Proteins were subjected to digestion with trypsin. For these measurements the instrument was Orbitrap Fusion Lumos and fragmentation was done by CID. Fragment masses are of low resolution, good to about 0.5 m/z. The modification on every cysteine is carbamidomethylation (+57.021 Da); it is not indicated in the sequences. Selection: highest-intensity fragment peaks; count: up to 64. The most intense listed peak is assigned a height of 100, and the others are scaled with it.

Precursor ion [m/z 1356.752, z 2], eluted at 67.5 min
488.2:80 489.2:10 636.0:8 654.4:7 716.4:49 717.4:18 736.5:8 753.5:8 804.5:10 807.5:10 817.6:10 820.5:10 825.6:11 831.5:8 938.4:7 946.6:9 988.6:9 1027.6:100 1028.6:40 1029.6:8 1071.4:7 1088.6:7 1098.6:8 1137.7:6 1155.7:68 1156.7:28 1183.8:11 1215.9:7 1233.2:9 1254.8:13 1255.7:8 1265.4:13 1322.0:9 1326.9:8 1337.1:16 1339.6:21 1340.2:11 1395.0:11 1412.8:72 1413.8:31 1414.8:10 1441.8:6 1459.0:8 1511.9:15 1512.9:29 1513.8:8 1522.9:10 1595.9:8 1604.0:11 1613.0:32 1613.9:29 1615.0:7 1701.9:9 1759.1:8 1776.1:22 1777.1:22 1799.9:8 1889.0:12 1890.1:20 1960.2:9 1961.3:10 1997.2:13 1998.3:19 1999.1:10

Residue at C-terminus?
R, arginine.

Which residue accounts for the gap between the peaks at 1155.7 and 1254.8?
It works out to 99.1, which fits valine (V) (residue mass 99.1).

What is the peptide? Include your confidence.
AIVGPTTLALYTVGTVKPVDLDGGAQR (prob. 99%)

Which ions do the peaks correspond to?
{"488.2": "y5+", "489.2": "y5+ isotope", "716.4": "y7+", "717.4": "y7+ isotope", "736.5": "b8-NH3+", "753.5": "b8+", "831.5": "y8+", "1027.6": "y10+", "1028.6": "y10+ isotope", "1137.7": "y11-H2O+", "1155.7": "y11+", "1156.7": "y11+ isotope", "1183.8": "b12-H2O+", "1254.8": "y12+", "1255.7": "y12+ isotope", "1412.8": "y14+", "1413.8": "y14+ isotope", "1441.8": "b15-NH3+", "1459.0": "b15+", "1511.9": "y15+", "1595.9": "y16-NH3+", "1613.0": "y16+", "1613.9": "y16+ isotope", "1759.1": "y17-NH3+", "1776.1": "y17+", "1777.1": "y17+ isotope", "1889.0": "y18+", "1960.2": "y19+", "1961.3": "y19+ isotope", "1997.2": "b20+", "1998.3": "b20+ isotope"}